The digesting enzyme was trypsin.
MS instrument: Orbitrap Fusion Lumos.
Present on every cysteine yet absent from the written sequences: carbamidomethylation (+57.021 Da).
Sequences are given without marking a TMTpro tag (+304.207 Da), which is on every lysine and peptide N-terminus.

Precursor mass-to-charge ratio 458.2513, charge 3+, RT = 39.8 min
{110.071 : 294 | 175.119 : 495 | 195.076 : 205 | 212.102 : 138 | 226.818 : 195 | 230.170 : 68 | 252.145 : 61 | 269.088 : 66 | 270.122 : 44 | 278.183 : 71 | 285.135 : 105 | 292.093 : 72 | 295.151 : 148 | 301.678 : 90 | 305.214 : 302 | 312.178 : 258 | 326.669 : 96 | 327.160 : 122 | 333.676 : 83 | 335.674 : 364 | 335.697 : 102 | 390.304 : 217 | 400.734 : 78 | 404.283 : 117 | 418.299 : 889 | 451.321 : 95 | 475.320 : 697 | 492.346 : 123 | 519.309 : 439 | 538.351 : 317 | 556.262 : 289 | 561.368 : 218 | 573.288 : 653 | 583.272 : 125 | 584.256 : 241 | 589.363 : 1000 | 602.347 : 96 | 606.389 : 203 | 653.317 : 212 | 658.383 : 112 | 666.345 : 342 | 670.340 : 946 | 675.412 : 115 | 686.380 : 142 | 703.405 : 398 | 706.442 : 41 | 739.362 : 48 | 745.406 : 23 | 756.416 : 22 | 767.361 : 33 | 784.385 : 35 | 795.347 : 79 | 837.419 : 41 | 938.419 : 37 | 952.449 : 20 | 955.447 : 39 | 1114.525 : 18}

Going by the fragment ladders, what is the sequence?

Precursor m/z 458.2513 at 3+ works out to 1371.732 Da neutral mass.

y series, read from the C-terminus, beginning at water plus a proton (19.018):
y1 175.119: +156.101 = R
y2 312.178: +137.059 = H
y4 573.288: +261.110 = perhaps F + N (order unknown)
y5 670.340: +97.052 = P
y6 784.385: +114.045 = N
y8 955.447: +171.062 = perhaps G + N (order unknown)
Difference between MH+ and the last y ion: 417.29 = L/I with the terminal +304.21

b fragments, read from the N-terminus, starting with one proton (1.007):
b1 418.299: +417.292 = L/I with the terminal +304.21
b2 475.320: +57.021 = G
b3 589.363: +114.043 = N
b4 703.405: +114.042 = N

The steps fix LGNNP{261.110}HR, where a mass stands for residues that they leave open. Any L could be I.

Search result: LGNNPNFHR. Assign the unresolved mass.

- NF: calculated 261.111, observed 261.110
Whole peptide: calculated 1371.733 Da, measured 1371.732.

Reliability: 99%
What each peak is: immonium H = 110.07; y1 = 175.12; int NP = 212.10; int FH = 285.14; y2-NH3 = 295.15; intact tag = 305.21; y2 = 312.18; y5-NH3++ = 327.16; y5++ = 335.67; a1 = 390.30; b1 = 418.30; b2 = 475.32; y4-NH3 = 556.26; a3 = 561.37; y4 = 573.29; b3 = 589.36; y5-NH3 = 653.32; y5 = 670.34; a4 = 675.41; b4-NH3 = 686.38; b4 = 703.41; y6-NH3 = 767.36; y6 = 784.39; y8-NH3 = 938.42; y8 = 955.45